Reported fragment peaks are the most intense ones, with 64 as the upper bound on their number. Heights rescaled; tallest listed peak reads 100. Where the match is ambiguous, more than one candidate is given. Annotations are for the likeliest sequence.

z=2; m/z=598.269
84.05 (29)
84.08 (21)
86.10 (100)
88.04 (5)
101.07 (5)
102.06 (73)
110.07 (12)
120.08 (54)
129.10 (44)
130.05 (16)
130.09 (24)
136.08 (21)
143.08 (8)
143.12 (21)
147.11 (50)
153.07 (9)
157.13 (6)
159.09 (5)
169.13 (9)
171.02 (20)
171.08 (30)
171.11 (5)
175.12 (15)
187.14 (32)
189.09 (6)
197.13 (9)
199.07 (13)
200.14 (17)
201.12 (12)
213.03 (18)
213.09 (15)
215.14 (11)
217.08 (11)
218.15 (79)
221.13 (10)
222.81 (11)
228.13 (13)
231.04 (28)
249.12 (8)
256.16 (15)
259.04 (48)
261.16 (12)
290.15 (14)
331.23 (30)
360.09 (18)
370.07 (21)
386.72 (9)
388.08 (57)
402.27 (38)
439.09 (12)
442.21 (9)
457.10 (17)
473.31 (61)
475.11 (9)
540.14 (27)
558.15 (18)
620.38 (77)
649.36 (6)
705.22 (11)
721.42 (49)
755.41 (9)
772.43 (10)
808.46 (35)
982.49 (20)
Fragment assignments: y1 +K (147.11); y2 +A (218.15); y3 +L (331.23); y4 +A (402.27); y5 +A (473.31); y6 +F (620.38); y7 +T (721.42); y8 +S (808.46); b2 +C[Pyro-carbamidomethyl]D (259.04); b3 +E (388.08); b4 +S (475.11); y1-H2O (129.10); y1-NH3 (130.09); y2-H2O (200.14); y2-NH3 (201.12); b3-H2O (370.07); b4-H2O (457.10); b5-H2O (558.15); b6-H2O (705.22); a2 (231.04); a3 (360.09); internal AA (143.08); internal ST-H2O (171.08); internal ST (189.09); internal ES-H2O (199.07); internal ES (217.08); internal TF-CO (221.13); internal TF (249.12); internal AAL (256.16); internal FAA (290.15); imm(E-H2O) (84.05); imm(K-NH3) (84.08); imm(L/I) (86.10); imm(D) (88.04); imm(E) (102.06); imm(F) (120.08)
Candidate sequences:
  C[Pyro-carbamidomethyl]DESTFAALAK | moderate

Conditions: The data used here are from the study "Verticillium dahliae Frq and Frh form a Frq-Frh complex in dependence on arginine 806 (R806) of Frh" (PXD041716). Derived from Verticillium dahliae JR2. Conditions of this sample: strain: JR2; material: mycelium; medium: simulated xylem medium; time: 2 days; extract: GFP pull-down eluate. Digested with trypsin. The instrument in this experiment was Q Exactive HF. The software merged each recognised isotope cluster into one peak at charge 1.